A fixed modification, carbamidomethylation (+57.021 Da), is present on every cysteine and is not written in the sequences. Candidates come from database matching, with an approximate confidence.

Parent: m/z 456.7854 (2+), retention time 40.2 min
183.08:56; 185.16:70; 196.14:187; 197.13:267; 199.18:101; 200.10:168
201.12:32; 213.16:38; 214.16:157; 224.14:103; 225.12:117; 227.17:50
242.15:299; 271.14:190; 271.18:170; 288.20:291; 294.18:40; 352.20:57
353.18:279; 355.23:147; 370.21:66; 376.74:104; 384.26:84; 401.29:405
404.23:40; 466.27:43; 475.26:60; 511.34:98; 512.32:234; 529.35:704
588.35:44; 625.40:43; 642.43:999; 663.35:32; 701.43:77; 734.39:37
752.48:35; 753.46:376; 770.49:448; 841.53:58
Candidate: AAQLQLIR (prob. 99%)
Modifications: none; Chemical formula: C40H73N13O11; Theoretical neutral mass: 911.5553 Da; Share of listed intensity explained: 75%; Backbone bonds with an ion: 6 of 7; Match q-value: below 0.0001; Source protein: Guanine nucleotide-binding protein-like 3 N-terminal domain-containing protein (LMXM_19_0240, E9ARX5); Residues: 319-326; Protein's organism: Leishmania mexicana; Order not fixed by the main ion series: I7-R8
Ions assigned:
183.08:56 (unknown); 185.16:70 (unknown); 196.14:187 (unknown); 197.13:267 (unknown); 199.18:101 (internal LI-CO); 200.10:168 (internal AQ)
201.12:32 (unknown); 213.16:38 (unknown); 214.16:157 (internal QL-CO); 224.14:103 (unknown); 225.12:117 (unknown); 227.17:50 (internal LI)
242.15:299 (internal QL); 271.14:190 (b3); 271.18:170 (y2-NH3); 288.20:291 (y2); 294.18:40 (unknown); 352.20:57 (unknown)
353.18:279 (unknown); 355.23:147 (internal LQL); 370.21:66 (internal QLQ); 376.74:104 (unknown); 384.26:84 (y3-NH3); 401.29:405 (y3)
404.23:40 (unknown); 466.27:43 (unknown); 475.26:60 (unknown); 511.34:98 (y4-H2O); 512.32:234 (y4-NH3); 529.35:704 (y4)
588.35:44 (unknown); 625.40:43 (y5-NH3); 642.43:999 (y5); 663.35:32 (unknown); 701.43:77 (unknown); 734.39:37 (unknown)
752.48:35 (unknown); 753.46:376 (y6-NH3); 770.49:448 (y6); 841.53:58 (y7)

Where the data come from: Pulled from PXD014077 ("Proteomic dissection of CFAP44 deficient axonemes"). Sample: Leishmania mexicana MHOM/GT/2001/U1103. The proteins underwent trypsin digestion. MS/MS on Q Exactive, fragmentation by HCD.